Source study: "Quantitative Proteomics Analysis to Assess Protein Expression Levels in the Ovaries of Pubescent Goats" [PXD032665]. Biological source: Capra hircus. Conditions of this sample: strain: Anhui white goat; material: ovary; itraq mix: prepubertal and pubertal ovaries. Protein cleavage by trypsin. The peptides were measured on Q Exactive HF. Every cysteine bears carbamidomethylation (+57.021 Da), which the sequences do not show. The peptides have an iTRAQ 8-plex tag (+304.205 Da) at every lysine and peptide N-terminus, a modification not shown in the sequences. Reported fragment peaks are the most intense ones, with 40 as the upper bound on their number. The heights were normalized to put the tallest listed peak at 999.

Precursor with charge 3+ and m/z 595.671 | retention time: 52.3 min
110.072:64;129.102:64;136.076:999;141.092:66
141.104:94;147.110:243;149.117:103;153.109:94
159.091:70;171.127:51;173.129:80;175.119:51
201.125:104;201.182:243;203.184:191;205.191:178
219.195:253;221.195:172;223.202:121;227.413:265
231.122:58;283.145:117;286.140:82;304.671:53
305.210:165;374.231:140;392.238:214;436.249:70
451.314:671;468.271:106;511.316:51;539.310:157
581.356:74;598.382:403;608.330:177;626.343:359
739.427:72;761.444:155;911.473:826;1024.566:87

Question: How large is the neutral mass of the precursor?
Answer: Neutral mass = 3 × (m/z − 1.00728) = 1783.991 Da.

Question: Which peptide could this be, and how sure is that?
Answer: SFSLGDIYFK
Probability: 99%
Also possible: none

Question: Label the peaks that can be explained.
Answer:
136.076 → imm. Y
286.140 → internal-LGD
305.210 → cleaved tag
392.238 → b1
451.314 → y1
511.316 → a2
539.310 → b2
581.356 → y2-NH3
598.382 → y2
608.330 → b3-H2O
626.343 → b3
739.427 → b4
761.444 → y3
911.473 → b6
1024.566 → b7

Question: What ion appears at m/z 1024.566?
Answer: Peak at m/z 1024.566, assigned b7: the first 7 residues (SFSLGDI), charge 1+.